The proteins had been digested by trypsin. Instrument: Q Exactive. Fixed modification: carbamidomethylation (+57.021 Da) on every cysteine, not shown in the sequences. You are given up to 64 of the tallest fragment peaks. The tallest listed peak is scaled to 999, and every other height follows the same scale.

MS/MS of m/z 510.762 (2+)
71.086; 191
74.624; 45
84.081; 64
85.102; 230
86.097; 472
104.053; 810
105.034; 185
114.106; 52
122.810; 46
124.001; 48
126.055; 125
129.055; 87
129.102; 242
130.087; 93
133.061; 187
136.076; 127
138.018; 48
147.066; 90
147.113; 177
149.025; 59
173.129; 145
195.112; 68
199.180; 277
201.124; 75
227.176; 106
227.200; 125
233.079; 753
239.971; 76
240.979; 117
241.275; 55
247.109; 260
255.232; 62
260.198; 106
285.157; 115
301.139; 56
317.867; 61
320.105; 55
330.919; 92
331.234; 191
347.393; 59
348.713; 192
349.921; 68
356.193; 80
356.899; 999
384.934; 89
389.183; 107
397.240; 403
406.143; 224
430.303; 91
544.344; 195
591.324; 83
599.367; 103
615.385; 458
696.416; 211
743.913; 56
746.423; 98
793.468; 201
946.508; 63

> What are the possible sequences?
(pyro)-QYMANVALK
ID confidence: secure

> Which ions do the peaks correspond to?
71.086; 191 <?>
74.624; 45 <?>
84.081; 64 <imm. K-NH3>
85.102; 230 <?>
86.097; 472 <imm. L/I>
104.053; 810 <imm. M>
105.034; 185 <?>
114.106; 52 <?>
122.810; 46 <?>
124.001; 48 <?>
126.055; 125 <?>
129.055; 87 <?>
129.102; 242 <y_1-H2O>
130.087; 93 <y_1-NH3>
133.061; 187 <?>
136.076; 127 <imm. Y>
138.018; 48 <?>
147.066; 90 <?>
147.113; 177 <y_1>
149.025; 59 <?>
173.129; 145 <?>
195.112; 68 <?>
199.180; 277 <?>
201.124; 75 <?>
227.176; 106 <?>
227.200; 125 <?>
233.079; 753 <?>
239.971; 76 <?>
240.979; 117 <?>
241.275; 55 <?>
247.109; 260 <a_2>
255.232; 62 <?>
260.198; 106 <y_2>
285.157; 115 <int. ANV>
301.139; 56 <?>
317.867; 61 <?>
320.105; 55 <?>
330.919; 92 <?>
331.234; 191 <y_3>
347.393; 59 <?>
348.713; 192 <?>
349.921; 68 <?>
356.193; 80 <int. ANVA>
356.899; 999 <?>
384.934; 89 <?>
389.183; 107 <?>
397.240; 403 <?>
406.143; 224 <b_3>
430.303; 91 <y_4>
544.344; 195 <y_5>
591.324; 83 <?>
599.367; 103 <?>
615.385; 458 <y_6>
696.416; 211 <?>
743.913; 56 <?>
746.423; 98 <y_7>
793.468; 201 <?>
946.508; 63 <?>

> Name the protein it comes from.
Protein argonaute 1 (AGO1, O04379), residues 718 to 726; number of other genes with the same peptide: 2.